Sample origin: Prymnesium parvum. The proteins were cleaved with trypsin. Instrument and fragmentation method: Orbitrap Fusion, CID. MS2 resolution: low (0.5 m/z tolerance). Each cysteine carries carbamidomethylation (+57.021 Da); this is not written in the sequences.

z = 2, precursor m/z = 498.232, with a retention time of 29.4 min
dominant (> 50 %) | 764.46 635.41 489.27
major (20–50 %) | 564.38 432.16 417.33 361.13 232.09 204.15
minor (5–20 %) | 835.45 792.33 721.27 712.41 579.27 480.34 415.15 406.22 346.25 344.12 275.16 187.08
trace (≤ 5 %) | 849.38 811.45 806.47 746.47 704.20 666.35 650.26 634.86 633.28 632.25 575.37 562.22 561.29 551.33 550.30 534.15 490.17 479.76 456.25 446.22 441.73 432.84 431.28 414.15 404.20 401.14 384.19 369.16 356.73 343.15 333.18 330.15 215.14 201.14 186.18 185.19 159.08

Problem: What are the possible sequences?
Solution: CAEAFAAAGK (confidence 99%)

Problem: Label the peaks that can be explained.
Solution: y2-NH3 = 187.08, y2 = 204.15, b2 = 232.09, y3 = 275.16, b3-H2O = 343.15, b3-NH3 = 344.12, y4 = 346.25, b3 = 361.13, b4-H2O = 414.15, b4-NH3 = 415.15, y5 = 417.33, b4 = 432.16, precursor-H2O²⁺ = 489.27, b5-H2O = 561.29, y6 = 564.38, b5 = 579.27, y7 = 635.41, b6 = 650.26, b7 = 721.27, y8-H2O = 746.47, y8 = 764.46, b8 = 792.33, y9 = 835.45, b9 = 849.38

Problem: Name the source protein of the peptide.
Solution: Glycerol-3-phosphate dehydrogenase [NAD(+)] (AB1Y20_005393, A0AB34J407), residues 293 to 302.